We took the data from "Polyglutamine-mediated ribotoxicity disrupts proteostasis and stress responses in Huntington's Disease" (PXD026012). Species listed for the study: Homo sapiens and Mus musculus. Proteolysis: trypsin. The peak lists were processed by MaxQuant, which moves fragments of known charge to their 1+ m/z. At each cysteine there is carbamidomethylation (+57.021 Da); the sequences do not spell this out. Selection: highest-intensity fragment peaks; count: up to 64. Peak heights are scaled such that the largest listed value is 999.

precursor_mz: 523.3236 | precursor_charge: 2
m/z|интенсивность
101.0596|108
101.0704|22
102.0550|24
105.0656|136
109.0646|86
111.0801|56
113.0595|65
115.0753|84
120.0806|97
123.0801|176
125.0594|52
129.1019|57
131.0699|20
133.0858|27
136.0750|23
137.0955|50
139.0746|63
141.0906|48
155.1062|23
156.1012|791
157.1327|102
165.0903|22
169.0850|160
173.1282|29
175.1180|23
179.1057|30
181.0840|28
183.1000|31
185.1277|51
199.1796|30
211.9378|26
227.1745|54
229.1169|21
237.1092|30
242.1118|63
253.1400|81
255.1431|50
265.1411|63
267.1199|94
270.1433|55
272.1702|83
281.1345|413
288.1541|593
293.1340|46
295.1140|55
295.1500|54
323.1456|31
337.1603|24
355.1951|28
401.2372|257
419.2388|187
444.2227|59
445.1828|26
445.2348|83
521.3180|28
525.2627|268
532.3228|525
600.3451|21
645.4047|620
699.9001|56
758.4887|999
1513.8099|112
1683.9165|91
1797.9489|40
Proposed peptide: SK(+72.02)LILFPR, 75%
Precursor neutral mass: 1044.633 Da
Peak labels: 120.0806 = immonium F, 175.1180 = y1, 199.1796 = int LI-CO, 227.1745 = int LI, 255.1431 = y2-NH3, 270.1433 = b2-H2O, 272.1702 = y2, 288.1541 = b2, 401.2372 = b3, 419.2388 = y3, 532.3228 = y4, 645.4047 = y5, 758.4887 = y6